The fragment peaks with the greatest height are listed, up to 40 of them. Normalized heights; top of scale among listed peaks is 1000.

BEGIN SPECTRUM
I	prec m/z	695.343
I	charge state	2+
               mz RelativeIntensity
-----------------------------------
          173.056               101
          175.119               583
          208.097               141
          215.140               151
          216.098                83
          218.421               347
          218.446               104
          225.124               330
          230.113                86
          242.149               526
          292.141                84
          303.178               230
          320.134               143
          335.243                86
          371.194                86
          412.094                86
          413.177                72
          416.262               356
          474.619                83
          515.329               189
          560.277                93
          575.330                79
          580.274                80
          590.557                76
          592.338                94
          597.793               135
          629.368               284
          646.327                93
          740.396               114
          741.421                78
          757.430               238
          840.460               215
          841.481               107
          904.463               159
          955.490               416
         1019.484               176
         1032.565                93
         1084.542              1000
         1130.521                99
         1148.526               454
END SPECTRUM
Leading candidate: LQEDM(+15.99)QNVLQR
Estimated confidence: high, 99%
Alternative assignments: -
PTMs: oxidation on M5
Molecular formula: C56H96N18O21S
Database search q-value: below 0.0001
Observed mass: 1388.671 Da
Fragment assignments: 175.119 is y1 | 225.124 is b2-NH3 | 242.149 is b2 | 303.178 is y2 | 371.194 is b3 | 416.262 is y3 | 515.329 is y4 | 629.368 is y5 | 740.396 is y6-NH3 | 757.430 is y6 | 904.463 is y7 | 955.490 is y8-CH4SO | 1019.484 is y8 | 1084.542 is y9-CH4SO | 1130.521 is y9-H2O | 1148.526 is y9

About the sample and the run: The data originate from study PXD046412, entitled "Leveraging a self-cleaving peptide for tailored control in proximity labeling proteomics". The origin of the sample is Homo sapiens. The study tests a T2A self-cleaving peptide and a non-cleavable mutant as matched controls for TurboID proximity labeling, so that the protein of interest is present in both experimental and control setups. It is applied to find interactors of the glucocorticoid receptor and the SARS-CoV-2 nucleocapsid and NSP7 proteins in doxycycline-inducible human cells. Sample conditions: material: cells; extract: streptavidin pull-down of biotinylated proteins. Cleaved with trypsin. The instrument was Q Exactive HF. Processing: isotope clusters collapsed and converted to charge 1; other peaks left as measured.